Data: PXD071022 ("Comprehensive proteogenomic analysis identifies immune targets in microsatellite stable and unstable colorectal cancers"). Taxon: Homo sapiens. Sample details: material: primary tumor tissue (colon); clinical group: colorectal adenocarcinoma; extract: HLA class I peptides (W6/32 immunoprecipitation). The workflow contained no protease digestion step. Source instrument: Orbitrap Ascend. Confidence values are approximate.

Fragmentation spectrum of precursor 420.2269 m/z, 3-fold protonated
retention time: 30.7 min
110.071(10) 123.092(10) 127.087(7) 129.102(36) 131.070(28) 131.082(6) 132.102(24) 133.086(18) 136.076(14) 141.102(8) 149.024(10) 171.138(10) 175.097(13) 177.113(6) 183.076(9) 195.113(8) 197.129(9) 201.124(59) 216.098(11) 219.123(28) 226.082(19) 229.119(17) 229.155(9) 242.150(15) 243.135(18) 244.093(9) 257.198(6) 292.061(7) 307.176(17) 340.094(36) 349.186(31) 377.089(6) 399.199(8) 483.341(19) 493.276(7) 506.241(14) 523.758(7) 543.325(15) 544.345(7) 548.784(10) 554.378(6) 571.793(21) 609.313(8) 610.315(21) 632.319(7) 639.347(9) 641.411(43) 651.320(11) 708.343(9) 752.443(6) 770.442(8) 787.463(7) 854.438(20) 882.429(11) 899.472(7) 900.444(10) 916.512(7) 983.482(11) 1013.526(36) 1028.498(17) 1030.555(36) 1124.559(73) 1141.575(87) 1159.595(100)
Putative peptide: VENEDKKGVQL
Confidence: 99%
Lower-ranked matches: none
Molecular formula: C53H91N15O20
Monoisotopic mass: 1257.6565 Da
Mass error: +1.9 ppm
Explained intensity: 39%
Backbone bonds with an ion: 7 of 10
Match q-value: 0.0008
Species: Homo sapiens
Observed mass: 1257.659 Da
Explained peaks: 132.102 y1, 201.124 a2, 229.119 b2, 242.150 y2-H2O, 243.135 y2-NH3, 544.345 y5, 571.793 y10-NH3^2, 770.442 y7-NH3, 787.463 y7, 882.429 b8-H2O, 900.444 b8, 916.512 y8, 1013.526 y9-NH3, 1030.555 y9, 1141.575 y10-H2O, 1159.595 y10